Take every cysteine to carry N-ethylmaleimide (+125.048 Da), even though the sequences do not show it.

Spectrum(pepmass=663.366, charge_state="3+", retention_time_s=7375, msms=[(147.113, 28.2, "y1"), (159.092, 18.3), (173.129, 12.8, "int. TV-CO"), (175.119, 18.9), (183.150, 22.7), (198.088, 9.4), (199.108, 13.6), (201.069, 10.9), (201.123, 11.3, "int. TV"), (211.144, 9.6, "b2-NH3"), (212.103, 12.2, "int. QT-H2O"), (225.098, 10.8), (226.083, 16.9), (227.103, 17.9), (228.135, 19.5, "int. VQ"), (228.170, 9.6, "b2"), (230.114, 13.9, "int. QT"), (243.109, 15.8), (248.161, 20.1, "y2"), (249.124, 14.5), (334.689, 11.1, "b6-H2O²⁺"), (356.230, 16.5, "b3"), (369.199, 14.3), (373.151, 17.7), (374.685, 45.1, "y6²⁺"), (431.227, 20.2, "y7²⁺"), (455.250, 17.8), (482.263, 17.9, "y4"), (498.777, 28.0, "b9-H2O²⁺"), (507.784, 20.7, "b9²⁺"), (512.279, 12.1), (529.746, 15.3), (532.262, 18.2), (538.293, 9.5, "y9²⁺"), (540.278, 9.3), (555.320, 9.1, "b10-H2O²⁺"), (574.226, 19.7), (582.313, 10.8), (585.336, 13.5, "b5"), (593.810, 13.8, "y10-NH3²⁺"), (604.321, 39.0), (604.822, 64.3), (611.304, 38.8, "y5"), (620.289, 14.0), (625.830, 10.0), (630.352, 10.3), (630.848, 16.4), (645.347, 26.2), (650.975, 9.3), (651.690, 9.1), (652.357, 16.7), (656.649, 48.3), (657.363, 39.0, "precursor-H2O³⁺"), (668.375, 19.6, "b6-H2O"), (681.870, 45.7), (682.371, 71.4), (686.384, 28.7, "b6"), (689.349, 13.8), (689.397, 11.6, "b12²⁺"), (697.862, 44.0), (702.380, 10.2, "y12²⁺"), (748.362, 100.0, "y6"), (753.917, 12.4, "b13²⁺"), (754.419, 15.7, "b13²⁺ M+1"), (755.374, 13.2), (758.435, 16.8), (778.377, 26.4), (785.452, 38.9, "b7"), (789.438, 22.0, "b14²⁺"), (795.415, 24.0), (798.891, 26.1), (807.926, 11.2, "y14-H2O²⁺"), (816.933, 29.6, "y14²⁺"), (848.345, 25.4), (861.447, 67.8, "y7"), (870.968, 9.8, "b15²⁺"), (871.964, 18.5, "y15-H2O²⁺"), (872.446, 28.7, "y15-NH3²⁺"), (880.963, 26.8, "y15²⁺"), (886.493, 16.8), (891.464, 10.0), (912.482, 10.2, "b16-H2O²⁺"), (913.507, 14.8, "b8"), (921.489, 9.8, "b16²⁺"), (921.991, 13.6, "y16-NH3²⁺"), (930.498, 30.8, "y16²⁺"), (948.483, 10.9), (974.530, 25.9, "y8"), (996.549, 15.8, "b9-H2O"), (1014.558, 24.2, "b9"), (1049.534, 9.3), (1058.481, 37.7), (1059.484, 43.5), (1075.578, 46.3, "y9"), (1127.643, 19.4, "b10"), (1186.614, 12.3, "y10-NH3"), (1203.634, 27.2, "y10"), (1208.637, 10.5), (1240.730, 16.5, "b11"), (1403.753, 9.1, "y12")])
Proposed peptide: KVQTQTVQTLIHEAYTK, probability 0.99
Formula: C88H146N24O28
Share of listed intensity explained: 53%
Cleavages seen: 15 of 16
Protein: GH16847p (Tbc1d8-9, Q9VP46)
Position in protein: 708-724
Order not fixed by the main ion series: T4-Q5

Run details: The specimen is from Drosophila melanogaster. Sample details: strain: S2R+; material: cells; genotype: control knockdown (lacZ dsRNA). Proteins were subjected to digestion with trypsin. The instrument was Q Exactive Plus, and the fragmentation method was HCD.